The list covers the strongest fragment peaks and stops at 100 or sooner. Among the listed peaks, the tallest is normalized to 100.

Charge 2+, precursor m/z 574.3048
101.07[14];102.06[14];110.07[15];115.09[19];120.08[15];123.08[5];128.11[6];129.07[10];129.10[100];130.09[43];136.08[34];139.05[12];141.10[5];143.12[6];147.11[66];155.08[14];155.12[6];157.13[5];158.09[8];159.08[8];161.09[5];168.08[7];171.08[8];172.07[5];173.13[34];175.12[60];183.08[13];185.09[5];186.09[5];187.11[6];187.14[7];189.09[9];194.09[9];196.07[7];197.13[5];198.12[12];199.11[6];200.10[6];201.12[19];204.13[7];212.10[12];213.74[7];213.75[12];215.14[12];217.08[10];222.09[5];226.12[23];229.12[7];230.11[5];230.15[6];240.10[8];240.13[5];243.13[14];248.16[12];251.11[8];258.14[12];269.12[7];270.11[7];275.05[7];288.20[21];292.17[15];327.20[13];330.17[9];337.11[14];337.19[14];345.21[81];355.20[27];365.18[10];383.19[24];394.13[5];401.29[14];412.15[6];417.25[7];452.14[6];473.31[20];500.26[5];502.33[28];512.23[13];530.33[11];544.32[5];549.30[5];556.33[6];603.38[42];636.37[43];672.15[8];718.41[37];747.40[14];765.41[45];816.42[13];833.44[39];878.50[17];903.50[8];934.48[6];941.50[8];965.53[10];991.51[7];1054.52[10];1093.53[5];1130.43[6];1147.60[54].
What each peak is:
175.12  y1 +R
288.20  y2 +I
401.29  y3 +L
502.33  y4 +T
603.38  y5 +T
718.41  y6 +D
833.44  y7 +D
934.48  y8 +T
991.51  y9 +G
158.09  y1-17
129.10  a2
1147.60  p
240.13  internal-VGT-18
258.14  internal-VGT
Ranking:
1) GVGTDDTTLIR: 90%
Modified residues: none | Elemental formula: C47H82N14O19 | Monoisotopic mass: 1146.5881 Da | From protein: Annexin (LOC104228987, A0A1U7WIT7) | Order not fixed by the main ion series: G1-V2

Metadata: The sample comes from Nicotiana benthamiana. Recorded for this sample: material: leaf; extract: streptavidin-enriched biotinylated proteins; treatment: biotin labelling; method: Q Exactive HF, top7; pooled peak list. The peptides result from digestion with trypsin. Note that fragments of known charge are reported as if singly charged.